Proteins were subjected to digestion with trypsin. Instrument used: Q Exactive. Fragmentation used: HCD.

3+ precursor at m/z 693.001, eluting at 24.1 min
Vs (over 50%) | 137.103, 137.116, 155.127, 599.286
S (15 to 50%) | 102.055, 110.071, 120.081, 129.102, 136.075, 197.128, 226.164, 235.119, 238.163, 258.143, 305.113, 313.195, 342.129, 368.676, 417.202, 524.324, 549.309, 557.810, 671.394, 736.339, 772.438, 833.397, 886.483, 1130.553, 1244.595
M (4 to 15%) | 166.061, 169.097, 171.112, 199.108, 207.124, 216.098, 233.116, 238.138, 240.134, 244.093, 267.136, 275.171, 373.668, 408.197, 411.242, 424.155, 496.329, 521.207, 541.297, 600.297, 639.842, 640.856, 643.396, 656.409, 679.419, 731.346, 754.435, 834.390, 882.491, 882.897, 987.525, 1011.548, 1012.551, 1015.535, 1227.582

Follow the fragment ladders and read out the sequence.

The neutral mass of the precursor (m/z 693.001, 3+) is 2075.981 Da.

y fragments, read from the C-terminus, starting with one water and one proton (19.018):
y1 155.127: +136.109 = K(+8.01)
y2 226.164: +71.037 = A
y3 313.195: +87.031 = S
y? 599.286: +286.091 = residues left unassigned
y? 736.339: +137.053 = H
y? 833.397: +97.058 = P
Step from the final y ion to the whole peptide (MH+): 1243.59 = residues left unassigned

b series | from N-terminus | start H+ (1.007):
b? 411.242: +410.235 = residues left unassigned
b? 524.324: +113.082 = L/I
b? 671.394: +147.070 = F
b? 772.438: +101.044 = T
b? 886.483: +114.045 = N
b? 1015.535: +129.052 = E
b? 1130.553: +115.018 = D
b? 1244.595: +114.042 = N

That gives <gap 410.235>LFTNEDNPH<gap 286.091>SAK[+8.0142]; these steps do not settle the rest. L is written for L/I.

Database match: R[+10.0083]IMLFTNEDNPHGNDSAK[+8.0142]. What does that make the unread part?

Gap 410.235 -> R[+10.0083]IM (410.234)
Gap 286.091 -> GND (286.091)
Its calculated mass is 2075.981 Da, and the precursor gives 2075.981.

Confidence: 99%
Fragment annotation:
- 137.116: y1-H2O
- 155.127: y1
- 599.286: y6
- 524.324: b4
- 1244.595: b10
- 120.081: imm F
- 671.394: b5
- 368.676: y7 2+
- 1130.553: b9
- 833.397: y8
- 313.195: y3
- 110.071: imm H
- 417.202: y8 2+
- 736.339: y7
- 102.055: imm E
- 886.483: b7
- 226.164: y2
- 772.438: b6
- 235.119: internal PH
- 207.124: internal PH-CO
- 411.242: b3
- 754.435: b6-H2O
- 496.329: a4
- 424.155: internal HGND
- 882.897: b15 2+
- 1015.535: b8
- 731.346: b12-NH3 2+
- 643.396: a5
- 521.207: internal PHGND
- 216.098: internal TN
- 244.093: internal NE
- 987.525: a8
- 408.197: y8-H2O 2+